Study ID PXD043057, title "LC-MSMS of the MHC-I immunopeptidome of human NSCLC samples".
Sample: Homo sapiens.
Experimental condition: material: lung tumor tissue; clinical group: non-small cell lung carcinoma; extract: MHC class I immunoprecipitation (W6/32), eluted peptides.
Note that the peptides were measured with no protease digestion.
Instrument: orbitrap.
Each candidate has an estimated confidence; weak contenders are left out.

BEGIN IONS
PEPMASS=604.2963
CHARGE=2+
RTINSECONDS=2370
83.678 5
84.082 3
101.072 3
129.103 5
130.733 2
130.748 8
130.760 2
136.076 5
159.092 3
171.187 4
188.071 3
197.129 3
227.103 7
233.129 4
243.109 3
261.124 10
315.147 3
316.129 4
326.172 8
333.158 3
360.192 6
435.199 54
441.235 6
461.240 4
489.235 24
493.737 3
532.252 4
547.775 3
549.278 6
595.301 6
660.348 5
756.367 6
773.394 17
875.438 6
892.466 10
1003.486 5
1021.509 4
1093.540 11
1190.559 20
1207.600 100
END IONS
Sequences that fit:
  RYDPKTNQW [confident]
Molecular formula: C54H78N16O16
Calculated mass: 1206.5782 Da
Backbone bonds with an ion: 4 of 8
Species: Homo sapiens
Observed mass: 1206.578 Da
Annotation:
ion	m/z
y2	333.158
y6	773.394
b3	435.199
b4	532.252
b5	660.348
b7	875.438
y2-H2O	315.147
y2-NH3	316.129
y6-NH3	756.367
b8-NH3^2	493.737
immonium K-NH3	84.082
immonium Q	101.072
immonium Y	136.076
immonium W	159.092